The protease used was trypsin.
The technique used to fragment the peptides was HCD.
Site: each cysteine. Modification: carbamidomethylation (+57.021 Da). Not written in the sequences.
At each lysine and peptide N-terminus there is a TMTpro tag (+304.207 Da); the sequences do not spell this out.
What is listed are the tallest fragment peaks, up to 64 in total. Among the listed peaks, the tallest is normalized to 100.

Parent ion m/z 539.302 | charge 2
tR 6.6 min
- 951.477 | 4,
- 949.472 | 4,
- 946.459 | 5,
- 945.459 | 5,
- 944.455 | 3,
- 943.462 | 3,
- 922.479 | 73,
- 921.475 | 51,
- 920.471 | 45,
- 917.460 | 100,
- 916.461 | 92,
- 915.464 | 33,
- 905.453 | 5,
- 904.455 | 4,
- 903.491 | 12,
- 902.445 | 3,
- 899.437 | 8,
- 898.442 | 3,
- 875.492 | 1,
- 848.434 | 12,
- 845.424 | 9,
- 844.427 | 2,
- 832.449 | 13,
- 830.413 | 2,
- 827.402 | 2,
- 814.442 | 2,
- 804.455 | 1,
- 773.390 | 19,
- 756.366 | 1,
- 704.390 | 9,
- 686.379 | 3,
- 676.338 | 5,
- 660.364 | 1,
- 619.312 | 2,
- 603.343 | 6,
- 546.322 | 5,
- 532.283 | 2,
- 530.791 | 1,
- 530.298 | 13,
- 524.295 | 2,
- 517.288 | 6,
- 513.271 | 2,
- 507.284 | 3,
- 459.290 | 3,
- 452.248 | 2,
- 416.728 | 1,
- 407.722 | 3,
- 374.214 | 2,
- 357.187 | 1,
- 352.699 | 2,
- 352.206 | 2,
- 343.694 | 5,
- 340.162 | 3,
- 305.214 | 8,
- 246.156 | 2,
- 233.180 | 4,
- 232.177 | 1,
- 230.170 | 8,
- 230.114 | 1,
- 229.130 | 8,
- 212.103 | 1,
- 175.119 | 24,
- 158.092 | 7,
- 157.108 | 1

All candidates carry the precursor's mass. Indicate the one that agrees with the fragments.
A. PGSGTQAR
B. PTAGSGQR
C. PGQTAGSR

Selected: A, PGSGTQAR.

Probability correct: 99%
Ion assignments: 157.108 [y1-H2O] | 158.092 [y1-NH3] | 175.119 [y1] | 229.130 [y2-NH3] | 246.156 [y2] | 305.214 [whole tag] | 357.187 [y3-NH3] | 374.214 [y3] | 459.290 [b2] | 530.298 [prec-H2O++] | 530.791 [prec-NH3++] | 532.283 [y5] | 546.322 [b3] | 603.343 [b4] | 619.312 [y6] | 676.338 [y7] | 686.379 [b5-H2O] | 704.390 [b5] | 804.455 [a6] | 814.442 [b6-H2O] | 832.449 [b6] | 875.492 [a7] | 903.491 [b7]